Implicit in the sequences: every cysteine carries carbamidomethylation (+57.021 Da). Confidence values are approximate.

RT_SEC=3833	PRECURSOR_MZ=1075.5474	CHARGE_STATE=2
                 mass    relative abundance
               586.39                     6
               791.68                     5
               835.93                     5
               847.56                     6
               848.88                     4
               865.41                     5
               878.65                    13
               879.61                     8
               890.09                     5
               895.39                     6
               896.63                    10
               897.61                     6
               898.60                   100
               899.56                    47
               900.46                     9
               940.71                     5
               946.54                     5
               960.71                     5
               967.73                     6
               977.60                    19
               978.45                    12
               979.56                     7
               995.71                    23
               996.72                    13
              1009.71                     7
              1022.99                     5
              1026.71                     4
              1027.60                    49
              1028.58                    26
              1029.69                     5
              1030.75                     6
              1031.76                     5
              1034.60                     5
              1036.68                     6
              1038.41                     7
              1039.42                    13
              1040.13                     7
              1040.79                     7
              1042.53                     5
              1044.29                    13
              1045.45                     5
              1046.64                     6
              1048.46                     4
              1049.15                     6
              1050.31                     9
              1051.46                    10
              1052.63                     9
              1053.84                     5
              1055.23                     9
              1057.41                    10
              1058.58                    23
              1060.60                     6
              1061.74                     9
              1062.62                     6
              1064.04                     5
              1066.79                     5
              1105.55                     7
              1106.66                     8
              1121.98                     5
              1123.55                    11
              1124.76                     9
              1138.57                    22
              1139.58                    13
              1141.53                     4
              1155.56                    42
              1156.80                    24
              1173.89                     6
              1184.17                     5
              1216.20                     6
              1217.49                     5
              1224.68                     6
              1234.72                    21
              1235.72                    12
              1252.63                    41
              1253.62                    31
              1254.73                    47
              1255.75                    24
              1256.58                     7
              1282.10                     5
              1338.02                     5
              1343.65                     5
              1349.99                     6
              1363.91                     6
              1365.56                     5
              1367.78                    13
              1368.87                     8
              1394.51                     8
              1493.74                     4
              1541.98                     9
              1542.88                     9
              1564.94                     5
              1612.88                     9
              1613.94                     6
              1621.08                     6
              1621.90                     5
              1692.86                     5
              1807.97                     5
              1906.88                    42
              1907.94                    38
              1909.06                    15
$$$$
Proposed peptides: {"GFSFVASSLVQEPSQQDVPK": 0.99}
PTMs: none | Molecular formula: C96H148N24O32 | Monoisotopic mass: 2149.0691 Da | Precursor error: +5.2 ppm | Share of listed intensity explained: 63%
Matched peaks:
y5	586.39
b9-H2O	878.65
b9-H2O 13C	879.61
b9	896.63
b9 13C	897.61
y8	898.60
y8 13C	899.56
b10-H2O	977.60
b10-H2O 13C	978.45
b10	995.71
b10 13C	996.72
y9	1027.60
y9 13C	1028.58
b11-H2O	1105.55
b11-NH3	1106.66
b11	1123.55
y10-NH3	1138.57
y10-NH3 13C	1139.58
y10	1155.56
a12	1224.68
b12-H2O	1234.72
b12	1252.63
b12 13C	1253.62
y11	1254.73
y11 13C	1255.75
y12	1367.78
y12 13C	1368.87
y14	1541.98
y14 13C	1542.88
b15	1564.94
y15	1612.88
y15 13C	1613.94
b16	1692.86
b17	1807.97
b18	1906.88
b18 13C	1907.94

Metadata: The sample originates from Mus musculus. The sample: run type: fraction series; material: brain; extract: whole proteome, in-gel tryptic digest; fraction: 5. Peptides were generated by digestion with trypsin. MS2 spectra: CID, acquired on LTQ Orbitrap. Expect fragment mass errors of up to 0.5 m/z.